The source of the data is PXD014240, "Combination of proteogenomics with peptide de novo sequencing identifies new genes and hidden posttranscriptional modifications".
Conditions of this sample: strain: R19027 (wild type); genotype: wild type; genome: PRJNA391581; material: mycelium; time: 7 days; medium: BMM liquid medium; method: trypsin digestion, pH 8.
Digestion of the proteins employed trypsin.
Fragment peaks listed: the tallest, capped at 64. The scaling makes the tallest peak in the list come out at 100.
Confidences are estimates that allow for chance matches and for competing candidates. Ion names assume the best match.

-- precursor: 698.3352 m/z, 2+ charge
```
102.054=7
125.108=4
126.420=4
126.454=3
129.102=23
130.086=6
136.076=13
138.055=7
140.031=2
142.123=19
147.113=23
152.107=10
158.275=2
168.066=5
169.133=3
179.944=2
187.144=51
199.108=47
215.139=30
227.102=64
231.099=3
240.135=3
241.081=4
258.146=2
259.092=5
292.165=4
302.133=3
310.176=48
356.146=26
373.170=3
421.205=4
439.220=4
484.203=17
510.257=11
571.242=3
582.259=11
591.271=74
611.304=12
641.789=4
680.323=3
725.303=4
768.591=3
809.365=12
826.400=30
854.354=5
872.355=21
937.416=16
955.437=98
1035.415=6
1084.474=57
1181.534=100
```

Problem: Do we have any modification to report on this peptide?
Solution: No, nothing to report.

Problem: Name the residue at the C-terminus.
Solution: It is lysine (K).

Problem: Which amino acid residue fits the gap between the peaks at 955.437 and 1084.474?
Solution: The separation is 129.037, consistent with glutamate (E) at residue mass 129.043.

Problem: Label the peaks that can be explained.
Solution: 147.113 y1 +K, 310.176 y2 +Y, 439.220 y3 +E, 510.257 y4 +A, 611.304 y5 +T, 826.400 y7 +QS, 955.437 y8 +E, 1084.474 y9 +E, 1181.534 y10 +P, 591.271 y10^2+, 641.789 y11^2+ +T, 215.139 b2 +LT, 129.102 y1-H2O, 130.086 y1-NH3, 292.165 y2-H2O, 421.205 y3-H2O, 809.365 y7-NH3, 582.259 y10-H2O^2+, 680.323 b6-H2O, 187.144 a2, 199.108 TP internal, 227.102 PE internal, 231.099 EE-CO internal, 241.081 EE-H2O internal, 259.092 EE internal, 302.133 TAE internal, 356.146 PEE internal, 484.203 PEEQ internal, 102.054 imm. E, 136.076 imm. Y

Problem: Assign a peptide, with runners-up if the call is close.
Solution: LTPEEQSTAEYK
Chance of being right: 99%
Could also be: n/a

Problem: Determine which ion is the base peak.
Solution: m/z 1181.534 corresponds to y10, i.e. the last 10 residues (PEEQSTAEYK), charge 1+.